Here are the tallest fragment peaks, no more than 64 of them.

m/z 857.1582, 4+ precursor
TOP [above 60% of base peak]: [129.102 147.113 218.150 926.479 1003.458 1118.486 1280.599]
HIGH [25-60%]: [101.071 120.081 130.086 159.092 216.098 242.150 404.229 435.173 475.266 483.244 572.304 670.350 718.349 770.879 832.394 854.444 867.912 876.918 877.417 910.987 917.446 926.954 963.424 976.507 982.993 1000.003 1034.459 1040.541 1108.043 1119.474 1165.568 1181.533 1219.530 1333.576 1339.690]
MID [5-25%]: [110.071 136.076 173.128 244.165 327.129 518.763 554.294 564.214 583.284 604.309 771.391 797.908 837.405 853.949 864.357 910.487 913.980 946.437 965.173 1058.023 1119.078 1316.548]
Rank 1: C[Cysteinyl]LVEKGDVAFVKDQTVIQNTDGNNNEAWAK
How sure: fairly high, 85%
Not ruled out: none close
Modified residues: cysteinylation on C1
Chemical formula: C145H229N41O51S2
Calculated monoisotopic mass: 3424.6028 Da
Precursor mass error: +0.3 ppm
Matched intensity: 59%
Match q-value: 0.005
Species: Bos taurus
Stretches of unproven order: C1-V3, K5-D7, K12-T15, V16-I17
Peak assignments:
imm Q 101.071
imm F 120.081
y1-H2O 129.102
y1-NH3 130.086
y1 147.113
imm W 159.092
int(NT) 216.098
y2 218.150
int(IQ) 242.150
y3 404.229
b3 435.173
y4 475.266
b4 564.214
y5 604.309
y6 718.349
y7 832.394
y15^2 837.405
b7 864.357
b15-H2O^2 867.912
b15^2 876.918
b15^2+i 877.417
b16-H2O^2 917.446
y8 946.437
b8 963.424
b17^2 982.993
y9 1003.458
b9 1034.459
y10 1118.486
b10 1181.533
y11 1219.530
b11 1280.599
y12-NH3 1316.548
y12 1333.576

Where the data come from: The study covers Homo sapiens and Mycobacterium tuberculosis H37Rv. The sample: material: exhaled breath condensate; extract: total protein, trypsin digest. The peptides result from digestion with trypsin. Note that the instrument was Q Exactive HF-X.